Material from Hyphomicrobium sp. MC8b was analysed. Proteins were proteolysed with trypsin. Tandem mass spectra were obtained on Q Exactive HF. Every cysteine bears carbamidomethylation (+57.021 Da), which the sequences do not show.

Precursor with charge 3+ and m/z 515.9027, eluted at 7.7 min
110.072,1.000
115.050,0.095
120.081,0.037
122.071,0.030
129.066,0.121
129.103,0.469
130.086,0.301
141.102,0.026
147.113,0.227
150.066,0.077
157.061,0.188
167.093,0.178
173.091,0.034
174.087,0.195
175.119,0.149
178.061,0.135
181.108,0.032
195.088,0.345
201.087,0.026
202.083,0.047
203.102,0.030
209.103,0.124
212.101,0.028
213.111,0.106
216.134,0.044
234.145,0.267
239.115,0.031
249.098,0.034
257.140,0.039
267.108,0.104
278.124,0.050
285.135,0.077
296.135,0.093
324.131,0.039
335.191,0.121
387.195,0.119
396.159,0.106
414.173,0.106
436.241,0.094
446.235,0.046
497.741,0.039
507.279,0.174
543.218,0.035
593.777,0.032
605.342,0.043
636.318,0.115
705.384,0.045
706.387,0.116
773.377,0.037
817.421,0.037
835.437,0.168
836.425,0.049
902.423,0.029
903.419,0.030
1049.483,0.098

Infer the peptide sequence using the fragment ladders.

With a charge of 3+, the precursor at m/z 515.9027 amounts to 1544.686 Da as a neutral molecule.

y ladder (C-terminus first), start = water + proton (19.018):
y1 147.113: +128.095 = K
y2 234.145: +87.032 = S
y3 335.191: +101.046 = T
y4 436.241: +101.050 = T
y5 507.279: +71.038 = A
y6 636.318: +129.039 = E
y7 773.377: +137.059 = H
y8 902.423: +129.046 = E
y9 1049.483: +147.060 = F
Last y ion to MH+: 496.21 = a gap that this step does not resolve

From these steps alone: [496.21 Da]FEHEATTSK.

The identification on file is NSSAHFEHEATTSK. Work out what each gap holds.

- NSSAH: calculated 496.203, observed 496.21
Peptide mass: 1544.686 Da (calculated).

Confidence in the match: 99%
Fragment ions: 110.072 Imm-H | 120.081 Imm-F | 129.103 y1-H2O+ | 130.086 y1-NH3+ | 147.113 y1+ | 173.091 int. AT | 174.087 a2+ | 181.108 int. AH-CO | 201.087 int. EA | 202.083 b2+ | 203.102 int. TT | 209.103 int. AH | 216.134 y2-H2O+ | 234.145 y2+ | 239.115 int. EH-CO | 249.098 int. EH-H2O | 257.140 int. HF-CO | 267.108 int. EH | 278.124 int. SAH-H2O | 285.135 int. HF | 296.135 int. SAH | 335.191 y3+ | 387.195 y7++ | 436.241 y4+ | 507.279 y5+ | 543.218 int. FEHE | 593.777 y10++ | 636.318 y6+ | 773.377 y7+ | 902.423 y8+ | 903.419 y8+ isotope | 1049.483 y9+